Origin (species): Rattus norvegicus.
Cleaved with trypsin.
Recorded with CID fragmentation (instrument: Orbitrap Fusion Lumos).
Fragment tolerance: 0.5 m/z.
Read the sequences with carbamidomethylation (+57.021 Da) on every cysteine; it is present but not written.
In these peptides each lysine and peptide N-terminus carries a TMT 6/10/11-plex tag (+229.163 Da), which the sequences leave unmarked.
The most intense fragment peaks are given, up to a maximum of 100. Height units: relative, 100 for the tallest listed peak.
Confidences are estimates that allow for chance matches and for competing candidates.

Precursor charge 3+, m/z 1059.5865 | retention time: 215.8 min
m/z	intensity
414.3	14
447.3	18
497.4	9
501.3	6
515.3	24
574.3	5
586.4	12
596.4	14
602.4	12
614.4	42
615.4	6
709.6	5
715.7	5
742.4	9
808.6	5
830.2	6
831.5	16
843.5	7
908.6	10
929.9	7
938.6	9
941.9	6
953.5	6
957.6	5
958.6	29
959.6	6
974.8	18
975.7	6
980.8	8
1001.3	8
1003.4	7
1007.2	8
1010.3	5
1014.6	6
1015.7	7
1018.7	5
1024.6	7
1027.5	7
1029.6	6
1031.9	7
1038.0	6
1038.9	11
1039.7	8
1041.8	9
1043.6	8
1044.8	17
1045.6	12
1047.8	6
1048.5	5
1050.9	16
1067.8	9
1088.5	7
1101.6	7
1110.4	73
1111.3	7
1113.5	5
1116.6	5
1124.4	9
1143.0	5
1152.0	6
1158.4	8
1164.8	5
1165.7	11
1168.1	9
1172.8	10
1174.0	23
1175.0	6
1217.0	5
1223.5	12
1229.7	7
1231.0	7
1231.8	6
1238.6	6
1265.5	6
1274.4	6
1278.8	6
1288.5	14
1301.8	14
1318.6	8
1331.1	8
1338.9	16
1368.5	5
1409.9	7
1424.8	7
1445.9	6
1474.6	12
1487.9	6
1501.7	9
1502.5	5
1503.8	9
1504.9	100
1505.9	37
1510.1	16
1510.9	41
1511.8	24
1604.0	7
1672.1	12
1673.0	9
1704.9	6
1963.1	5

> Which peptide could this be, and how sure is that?
GTITIQDTGIGMTKEELVSNLGTIAR
Confidence: 0.99
Also possible: none close

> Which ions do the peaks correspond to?
831.5	y8
1043.6	y10
1172.8	y11
1301.8	y12
830.2	y13^2
974.8	y16^2
1110.4	y19^2
1288.5	y22^2
1338.9	y23^2
1445.9	y25^2
501.3	b3
602.4	b4
715.7	b5
843.5	b6
958.6	b7
1116.6	b9
1229.7	b10
938.6	b14^2
1067.8	b16^2
1124.4	b17^2
1174.0	b18^2
1274.4	b20^2
1331.1	b21^2
1409.9	b23^2
1050.9	y18-H2O^2
1501.7	b25^2 or b13-NH3
959.6	b7 iso1